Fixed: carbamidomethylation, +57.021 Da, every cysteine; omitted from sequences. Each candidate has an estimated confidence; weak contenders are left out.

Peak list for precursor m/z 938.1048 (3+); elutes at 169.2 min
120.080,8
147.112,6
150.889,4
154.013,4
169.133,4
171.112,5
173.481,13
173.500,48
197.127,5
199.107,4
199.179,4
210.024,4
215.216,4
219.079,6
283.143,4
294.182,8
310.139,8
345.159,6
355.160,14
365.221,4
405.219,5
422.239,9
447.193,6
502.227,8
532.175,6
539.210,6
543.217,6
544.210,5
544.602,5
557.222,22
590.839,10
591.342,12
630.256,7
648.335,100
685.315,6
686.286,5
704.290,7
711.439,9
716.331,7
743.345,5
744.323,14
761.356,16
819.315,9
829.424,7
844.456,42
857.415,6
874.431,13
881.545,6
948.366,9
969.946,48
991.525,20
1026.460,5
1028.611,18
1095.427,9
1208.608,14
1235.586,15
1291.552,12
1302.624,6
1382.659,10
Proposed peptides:
#1 SSEMNVLIPTEGGDFN[Deamidated]EFPVPEQFK	0.90
PTMs: deamidation on N16
Calculated mass: 2811.2949 Da
Share of listed intensity explained: 59%
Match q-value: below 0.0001
From protein: Adenylyl cyclase-associated protein 1 (Cap1, P40124)
Location: 433-457
Measured neutral mass: 2811.293 Da
Residues whose order the peaks leave open: S1-L7, P9-D14, N16-E17, P19-V20, P21-E22
Peak identities: 648.34 [y5], 969.95 [y17²⁺], 844.46 [y7], 557.22 [int. PTEGGD], 991.53 [y8], 761.36 [b7], 1235.59 [y10], 355.16 [int. PEQ], 744.32 [b7-NH3], 874.43 [b8], 1382.66 [y11], 422.24 [y3], 120.08 [F immonium], 294.18 [y2], 502.23 [int. PEQF], 630.26 [b6-H2O], 857.42 [b8-NH3], 539.21 [int. FN[Deamidated]EF], 532.18 [b5-NH3], 345.16 [int. MNV], 147.11 [y1], 743.35 [b7-H2O], 197.13 [int. PV], 171.11 [int. PT-CO], 199.11 [int. PT], 169.13 [int. PV-CO]

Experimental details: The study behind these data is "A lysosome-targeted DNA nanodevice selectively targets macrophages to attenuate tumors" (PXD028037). Taxon: Mus musculus. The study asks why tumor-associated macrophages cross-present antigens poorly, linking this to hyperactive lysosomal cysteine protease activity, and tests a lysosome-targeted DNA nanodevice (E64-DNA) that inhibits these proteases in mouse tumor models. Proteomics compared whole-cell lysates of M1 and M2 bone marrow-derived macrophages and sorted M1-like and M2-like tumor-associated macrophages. For digestion, trypsin was used. Measured on Orbitrap Fusion Lumos (HCD).